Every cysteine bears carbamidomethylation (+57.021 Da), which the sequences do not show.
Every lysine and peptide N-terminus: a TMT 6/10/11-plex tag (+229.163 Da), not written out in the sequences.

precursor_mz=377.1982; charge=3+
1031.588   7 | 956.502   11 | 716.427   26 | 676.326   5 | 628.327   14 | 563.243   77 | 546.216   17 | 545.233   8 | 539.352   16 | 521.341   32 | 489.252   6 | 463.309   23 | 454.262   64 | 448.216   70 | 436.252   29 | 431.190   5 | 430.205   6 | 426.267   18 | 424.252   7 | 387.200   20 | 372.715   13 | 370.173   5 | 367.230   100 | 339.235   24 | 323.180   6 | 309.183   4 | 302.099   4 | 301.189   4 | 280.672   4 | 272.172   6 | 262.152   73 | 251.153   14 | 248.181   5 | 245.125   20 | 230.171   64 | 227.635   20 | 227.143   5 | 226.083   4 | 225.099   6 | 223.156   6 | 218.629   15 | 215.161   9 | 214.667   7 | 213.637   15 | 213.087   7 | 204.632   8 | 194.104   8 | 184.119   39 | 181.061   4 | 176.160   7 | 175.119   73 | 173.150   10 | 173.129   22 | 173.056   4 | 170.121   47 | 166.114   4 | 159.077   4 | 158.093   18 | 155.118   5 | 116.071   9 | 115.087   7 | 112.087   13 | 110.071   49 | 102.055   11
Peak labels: 175.119 = y1 +R, 262.152 = y2 +S, 448.216 = y4 +GE, 563.243 = y5 +N(+0.98), 676.326 = y6 +L, 367.230 = b1 +H, 184.119 = b1++, 454.262 = b2 +S, 227.635 = b2++, 158.093 = y1-NH3, 245.125 = y2-NH3, 430.205 = y4-H2O, 431.190 = y4-NH3, 545.233 = y5-H2O, 546.216 = y5-NH3, 436.252 = b2-H2O, 218.629 = b2-H2O++, 339.235 = a1, 426.267 = a2, 539.352 = a3, 173.056 = internal-N(+0.98)G, 302.099 = internal-N(+0.98)GE, 102.055 = imm E, 110.071 = imm H, 112.087 = imm R-NH3, 230.171 = intact tag
Call: HSLN(+0.98)GESR
Estimated confidence: 0.99
Modifications: deamidation on N4
Molecular formula: C43[13C]4H77N14[15N]O17
Matched intensity: 68%
Backbone bonds with an ion: 6 of 7
Protein: Serine/threonine-protein kinase SMG1 (SMG1, Q96Q15)
Residues: 1161-1168

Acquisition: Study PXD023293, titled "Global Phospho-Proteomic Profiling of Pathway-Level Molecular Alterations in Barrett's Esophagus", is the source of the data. The origin of the sample is Homo sapiens. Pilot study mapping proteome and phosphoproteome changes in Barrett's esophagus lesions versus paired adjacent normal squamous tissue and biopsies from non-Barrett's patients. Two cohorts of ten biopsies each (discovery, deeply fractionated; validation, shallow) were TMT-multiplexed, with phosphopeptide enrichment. Conditions of this sample: material: esophageal biopsy; multiplexed: Barrett's esophagus, paired adjacent normal and non-Barrett's control biopsies. Digested with trypsin. MS/MS acquired on Q Exactive HF-X. Note that fragments of known charge are reported as if singly charged.